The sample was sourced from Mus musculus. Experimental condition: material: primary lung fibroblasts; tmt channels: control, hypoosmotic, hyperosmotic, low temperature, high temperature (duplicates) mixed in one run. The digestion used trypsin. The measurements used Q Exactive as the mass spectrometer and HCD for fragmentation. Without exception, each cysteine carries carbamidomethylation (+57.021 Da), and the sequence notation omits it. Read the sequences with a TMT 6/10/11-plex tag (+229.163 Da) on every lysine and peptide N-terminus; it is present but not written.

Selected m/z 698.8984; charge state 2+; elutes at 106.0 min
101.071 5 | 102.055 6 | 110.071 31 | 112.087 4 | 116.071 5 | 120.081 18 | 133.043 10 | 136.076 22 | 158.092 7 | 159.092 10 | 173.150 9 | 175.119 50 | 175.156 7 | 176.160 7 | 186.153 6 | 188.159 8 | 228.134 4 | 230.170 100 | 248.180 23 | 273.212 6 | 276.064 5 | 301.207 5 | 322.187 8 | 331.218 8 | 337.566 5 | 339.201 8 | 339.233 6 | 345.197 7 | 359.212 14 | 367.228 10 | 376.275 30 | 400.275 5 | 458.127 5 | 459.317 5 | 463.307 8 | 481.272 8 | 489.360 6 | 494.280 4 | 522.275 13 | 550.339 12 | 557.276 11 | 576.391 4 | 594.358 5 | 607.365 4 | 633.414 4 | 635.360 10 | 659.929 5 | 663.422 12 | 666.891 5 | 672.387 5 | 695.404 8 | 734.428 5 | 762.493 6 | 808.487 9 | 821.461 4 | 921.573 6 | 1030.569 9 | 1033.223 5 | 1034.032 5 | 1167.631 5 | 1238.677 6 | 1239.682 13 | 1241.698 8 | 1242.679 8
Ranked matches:
- HNITLLWDR [firm, 99%]
Chemical formula: C61[13C]4H102N17[15N]O16
Error: -0.2 ppm
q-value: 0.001
Source protein: Mitochondrial disaggregase (Clpb, Q60649)
Protein's organism: Mus musculus
Residues the ladder does not order: W7-D8
Ion assignments: y1 = 175.119, y8 = 1030.569, b1 = 367.228, b2 = 481.272, b3 = 594.358, b4 = 695.404, b5 = 808.487, b6 = 921.573, y1-NH3 = 158.092, b4-H2O^2+ = 339.201, a1 = 339.233, immonium H = 110.071, immonium R-NH3 = 112.087, immonium W = 159.092, whole tag = 230.170
Further peaks fit a co-eluting peptide: EYIVSSLK/2 at m/z 698.92, with y1 = 376.275, y2 = 489.360, b2 = 522.275, y3 = 576.391, b3 = 635.360, y4 = 663.422, b4 = 734.428, y5 = 762.493, b5 = 821.461